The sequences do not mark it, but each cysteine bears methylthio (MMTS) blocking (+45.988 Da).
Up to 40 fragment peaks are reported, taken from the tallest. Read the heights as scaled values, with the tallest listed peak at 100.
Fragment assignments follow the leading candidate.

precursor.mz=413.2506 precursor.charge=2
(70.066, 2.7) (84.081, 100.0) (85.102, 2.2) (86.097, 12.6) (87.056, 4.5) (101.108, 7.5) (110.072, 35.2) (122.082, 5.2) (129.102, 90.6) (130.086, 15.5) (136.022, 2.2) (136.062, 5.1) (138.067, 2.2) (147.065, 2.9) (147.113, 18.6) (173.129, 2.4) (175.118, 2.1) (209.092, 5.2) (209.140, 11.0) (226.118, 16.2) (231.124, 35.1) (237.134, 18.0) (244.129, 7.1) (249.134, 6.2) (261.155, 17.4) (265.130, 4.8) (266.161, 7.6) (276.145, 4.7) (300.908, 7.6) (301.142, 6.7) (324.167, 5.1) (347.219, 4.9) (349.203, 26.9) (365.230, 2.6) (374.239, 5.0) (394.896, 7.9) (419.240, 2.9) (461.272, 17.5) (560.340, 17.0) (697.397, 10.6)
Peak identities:
y1 147.11
y2 261.16
y3 374.24
y4 461.27
y5 560.34
y6 697.40
y6 2+ 349.20
b2 266.16
b3 365.23
y1-H2O 129.10
y1-NH3 130.09
y2-NH3 244.13
b2-NH3 249.13
b3-H2O 347.22
a1 101.11
internal-HVS 324.17
K-NH3 immonium 84.08
L/I immonium 86.10
N immonium 87.06
H immonium 110.07
Best candidate: KHVSLNK
Assignment confidence: 99%
Alternatives: none close
PTMs: none | Formula: C36H64N12O10 | Error: -0.2 ppm | Intensity explained: 74% | Bonds covered: 6 of 6 | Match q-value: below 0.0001 | Measured neutral mass: 824.487 Da | Order not fixed by the main ion series: none

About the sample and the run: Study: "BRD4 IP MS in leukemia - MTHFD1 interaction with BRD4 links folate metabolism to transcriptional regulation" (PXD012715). The sample originates from Homo sapiens. The sample: material: nuclear extract of leukemia cells; extract: BRD4 immunopurification, on-bead digest. Enzymatic digestion was performed using trypsin. Instrument = Q Exactive; fragmentation = HCD.